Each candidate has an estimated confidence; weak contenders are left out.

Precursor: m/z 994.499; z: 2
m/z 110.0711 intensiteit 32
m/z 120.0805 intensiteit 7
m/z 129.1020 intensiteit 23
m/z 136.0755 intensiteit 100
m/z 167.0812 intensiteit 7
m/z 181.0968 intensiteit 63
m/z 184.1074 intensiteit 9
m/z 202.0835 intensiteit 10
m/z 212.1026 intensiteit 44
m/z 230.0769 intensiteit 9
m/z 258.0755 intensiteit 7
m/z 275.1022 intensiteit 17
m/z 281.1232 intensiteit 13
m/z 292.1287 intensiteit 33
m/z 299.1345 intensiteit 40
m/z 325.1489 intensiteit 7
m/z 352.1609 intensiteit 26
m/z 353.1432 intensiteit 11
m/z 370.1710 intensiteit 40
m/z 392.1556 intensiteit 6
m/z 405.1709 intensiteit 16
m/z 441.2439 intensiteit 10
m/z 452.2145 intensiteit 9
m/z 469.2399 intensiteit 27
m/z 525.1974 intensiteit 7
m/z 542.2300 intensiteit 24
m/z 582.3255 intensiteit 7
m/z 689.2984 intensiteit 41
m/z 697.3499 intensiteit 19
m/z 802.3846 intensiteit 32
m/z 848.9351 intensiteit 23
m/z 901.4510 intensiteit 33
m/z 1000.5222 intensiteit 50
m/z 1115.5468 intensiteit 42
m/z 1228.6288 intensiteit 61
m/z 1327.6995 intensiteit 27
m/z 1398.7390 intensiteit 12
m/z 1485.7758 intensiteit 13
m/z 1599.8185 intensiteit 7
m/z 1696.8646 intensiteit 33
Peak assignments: 110.07 = immonium H, 120.08 = immonium F, 136.08 = immonium Y, 184.11 = int PN-CO, 202.08 = int NS, 212.10 = int PN, 275.10 = b2-NH3, 281.12 = int PNS-H2O, 292.13 = b2, 299.13 = int PNS, 370.17 = int PNSA, 405.17 = y3, 469.24 = int PNSAV, 542.23 = y4, 582.33 = int PNSAVL, 689.30 = y5, 802.38 = y6, 848.94 = y15++, 901.45 = y7, 1000.52 = y8, 1115.55 = y9, 1228.63 = y10, 1327.70 = y11, 1398.74 = y12, 1485.78 = y13, 1599.82 = y14, 1696.86 = y15
Proposed sequence: YQPNSAVLDVVIFHRDD 99%
PTMs: none | Calculated monoisotopic mass: 1986.9799 Da | Cleavages seen: 13 of 16 | From protein: Allergen Cr-PI (LOC103514781, A0A1S4EI64) | Residues: 996-1012 | Organism: Diaphorina citri | Observed mass: 1986.983 Da | Residues whose order the peaks leave open: Y1-Q2, R15-D17

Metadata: The origin of the sample is Diaphorina citri. Protease digestion: not performed. The instrument was Orbitrap Fusion Lumos.